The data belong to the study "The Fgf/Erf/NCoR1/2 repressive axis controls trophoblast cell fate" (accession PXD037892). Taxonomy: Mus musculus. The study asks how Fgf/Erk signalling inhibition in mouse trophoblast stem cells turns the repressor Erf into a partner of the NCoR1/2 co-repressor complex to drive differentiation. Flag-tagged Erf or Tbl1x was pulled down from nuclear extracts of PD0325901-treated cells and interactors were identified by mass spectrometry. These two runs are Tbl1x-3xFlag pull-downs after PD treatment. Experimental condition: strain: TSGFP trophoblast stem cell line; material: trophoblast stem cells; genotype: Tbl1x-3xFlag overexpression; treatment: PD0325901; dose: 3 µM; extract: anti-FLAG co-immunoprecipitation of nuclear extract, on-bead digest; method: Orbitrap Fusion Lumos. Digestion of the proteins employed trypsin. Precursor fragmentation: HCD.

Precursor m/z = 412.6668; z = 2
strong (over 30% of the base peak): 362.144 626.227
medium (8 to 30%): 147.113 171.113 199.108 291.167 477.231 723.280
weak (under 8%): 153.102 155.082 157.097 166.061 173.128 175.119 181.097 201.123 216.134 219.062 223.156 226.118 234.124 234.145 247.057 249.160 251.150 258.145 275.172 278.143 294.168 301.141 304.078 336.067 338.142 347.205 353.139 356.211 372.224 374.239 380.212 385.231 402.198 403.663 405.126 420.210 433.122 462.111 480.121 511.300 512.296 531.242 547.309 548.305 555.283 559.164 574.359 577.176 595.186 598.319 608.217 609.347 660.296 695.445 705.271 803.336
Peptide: TPC(+45.99)GEGSK
Confidence in the match: firm
Mods: methylthio (MMTS) blocking on C3; Calculated monoisotopic mass: 823.3204 Da; Error: -1.7 ppm; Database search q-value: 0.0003
Matched peaks:
  362.144 y7++
  626.227 y6
  723.280 y7
  477.231 y5
  171.113 a2
  291.167 y3
  147.113 y1
  199.108 b2
  219.062 int. PC(+45.99)-CO
  247.057 int. PC(+45.99)
  608.217 y6-H2O
  234.145 y2
  433.122 int. PC(+45.99)GE
  420.210 y4
  353.139 y7-H2O++
  403.663 p-H2O++
  181.097 b2-H2O
  402.198 y4-H2O
  577.176 int. PC(+45.99)GEGS
  705.271 y7-H2O
  304.078 int. PC(+45.99)G
  336.067 int. C(+45.99)GE
  405.126 b4
  216.134 y2-H2O